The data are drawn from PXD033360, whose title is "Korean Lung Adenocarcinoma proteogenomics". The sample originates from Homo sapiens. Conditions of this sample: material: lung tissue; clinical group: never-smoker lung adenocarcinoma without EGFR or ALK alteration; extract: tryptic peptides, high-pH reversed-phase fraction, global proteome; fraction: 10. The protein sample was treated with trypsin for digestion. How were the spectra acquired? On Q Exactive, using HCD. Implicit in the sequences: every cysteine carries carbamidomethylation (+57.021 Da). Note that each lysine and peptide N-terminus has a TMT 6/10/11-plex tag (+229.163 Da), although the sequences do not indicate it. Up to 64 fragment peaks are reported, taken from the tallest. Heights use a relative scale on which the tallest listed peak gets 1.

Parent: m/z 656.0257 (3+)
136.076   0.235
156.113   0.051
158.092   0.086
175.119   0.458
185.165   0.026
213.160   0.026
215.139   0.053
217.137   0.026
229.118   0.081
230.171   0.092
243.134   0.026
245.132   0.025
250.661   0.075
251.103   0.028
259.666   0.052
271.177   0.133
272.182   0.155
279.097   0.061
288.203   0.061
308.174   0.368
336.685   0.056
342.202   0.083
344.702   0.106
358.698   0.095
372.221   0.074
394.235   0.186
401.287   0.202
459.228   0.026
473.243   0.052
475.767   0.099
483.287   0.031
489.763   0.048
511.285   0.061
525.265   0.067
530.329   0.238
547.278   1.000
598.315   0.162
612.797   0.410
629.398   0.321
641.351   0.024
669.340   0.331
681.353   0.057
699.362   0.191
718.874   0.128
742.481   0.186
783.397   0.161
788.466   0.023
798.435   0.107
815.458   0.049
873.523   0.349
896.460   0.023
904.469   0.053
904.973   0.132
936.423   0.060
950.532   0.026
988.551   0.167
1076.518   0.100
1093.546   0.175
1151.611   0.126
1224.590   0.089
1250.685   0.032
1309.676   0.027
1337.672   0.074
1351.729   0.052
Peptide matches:
#1 NRDTVYDMLVEILR (very strong)
PTMs: only the fixed ones
Formula: C83[13C]4H145N22[15N]O26S
Precursor error: -0.2 ppm
Explained intensity: 84%
Bond coverage: 12 of 13
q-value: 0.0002
Protein's organism: Homo sapiens
Ion assignments: Y immonium (136.08); y(1)-NH3 (158.09); y(1) (175.12); int LV-CO (185.17); int LV (213.16); int EI-CO (215.14); int ML-CO (217.14); int VE (229.12); tag ion (230.17); int EI (243.13); int ML (245.13); b(2)(2+) (250.66); int YD-CO (251.10); y(2)-NH3 (271.18); int YD (279.10); y(2) (288.20); b(3)(2+) (308.17); int LVE (342.20); b(4)(2+) (358.70); y(3) (401.29); int DMLV (459.23); int MLVE (473.24); b(2)-NH3 (483.29); b(6)(2+) (489.76); y(4) (530.33); b(7)(2+) (547.28); b(3)-NH3 (598.32); b(8)(2+) (612.80); y(5) (629.40); b(9)(2+) (669.34); b(4)-NH3 (699.36); b(10)(2+) (718.87); y(6) (742.48); b(11)(2+) (783.40); b(5)-NH3 (798.44); b(5) (815.46); y(7) (873.52); y(8) (988.55); b(7)-NH3 (1076.52); b(7) (1093.55); y(9) (1151.61); b(8) (1224.59); y(10) (1250.69); a(9) (1309.68); b(9) (1337.67); y(11) (1351.73)